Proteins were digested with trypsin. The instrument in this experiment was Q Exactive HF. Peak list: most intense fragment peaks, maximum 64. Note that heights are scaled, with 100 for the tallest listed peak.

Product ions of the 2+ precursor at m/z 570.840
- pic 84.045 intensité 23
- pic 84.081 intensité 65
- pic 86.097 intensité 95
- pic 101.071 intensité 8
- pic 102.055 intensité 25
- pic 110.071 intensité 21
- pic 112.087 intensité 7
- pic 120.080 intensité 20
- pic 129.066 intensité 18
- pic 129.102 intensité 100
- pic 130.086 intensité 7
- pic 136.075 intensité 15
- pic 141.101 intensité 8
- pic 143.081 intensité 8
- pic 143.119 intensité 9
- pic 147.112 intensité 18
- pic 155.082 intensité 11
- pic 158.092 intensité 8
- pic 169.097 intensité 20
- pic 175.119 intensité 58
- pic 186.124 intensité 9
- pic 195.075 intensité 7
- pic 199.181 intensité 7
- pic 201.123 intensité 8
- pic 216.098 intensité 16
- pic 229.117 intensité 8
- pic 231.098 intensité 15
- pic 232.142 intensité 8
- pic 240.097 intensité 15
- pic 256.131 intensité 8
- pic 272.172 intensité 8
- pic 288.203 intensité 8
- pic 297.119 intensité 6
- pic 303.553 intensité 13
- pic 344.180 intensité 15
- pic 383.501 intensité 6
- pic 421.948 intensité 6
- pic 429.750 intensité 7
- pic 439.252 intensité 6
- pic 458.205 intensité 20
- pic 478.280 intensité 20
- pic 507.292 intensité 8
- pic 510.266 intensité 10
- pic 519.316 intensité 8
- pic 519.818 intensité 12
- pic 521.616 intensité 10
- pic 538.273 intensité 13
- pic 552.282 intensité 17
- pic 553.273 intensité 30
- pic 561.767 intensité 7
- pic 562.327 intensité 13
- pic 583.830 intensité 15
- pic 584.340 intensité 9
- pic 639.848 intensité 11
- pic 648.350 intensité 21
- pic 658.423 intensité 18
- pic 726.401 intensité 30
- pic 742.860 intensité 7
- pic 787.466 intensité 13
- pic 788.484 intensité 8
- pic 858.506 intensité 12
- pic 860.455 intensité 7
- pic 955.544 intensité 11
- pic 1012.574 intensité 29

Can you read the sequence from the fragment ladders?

The 2+ precursor ion, m/z 570.840, has neutral mass 1139.665 Da.

Here is the y series, read from the C-terminus and starting from water plus a proton (19.018):
y1 175.119: +156.101 = R
y2 288.203: +113.084 = L/I
y ion 658.423: +370.220 = an unassigned stretch
y ion 787.466: +129.043 = E
y ion 858.506: +71.040 = A
y ion 955.544: +97.038 = P
y ion 1012.574: +57.030 = G
What is left from the last y ion to MH+: 128.10 = K

The steps fix KGPAE{370.220}LR, where a mass stands for residues that they leave open. L = Leu or Ile.

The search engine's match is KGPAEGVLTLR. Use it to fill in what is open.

GVLT accounts for the 370.220 gap (calc. 370.222).
Total: 1139.666 Da calculated, 1139.665 Da from the precursor.

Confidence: firm
Assignments: {"86.097": "immonium L/I", "84.081": "immonium K-NH3", "175.119": "y_1", "1012.574": "y_10", "102.055": "immonium E", "84.045": "immonium E-H2O", "169.097": "b_2-NH3", "478.280": "y_9++", "658.423": "y_6", "562.327": "parent-NH3++", "787.466": "y_7", "858.506": "y_8", "955.544": "y_9", "186.124": "b_2", "158.092": "y_1-NH3", "288.203": "y_2", "429.750": "y_8++", "112.087": "immonium R-NH3"}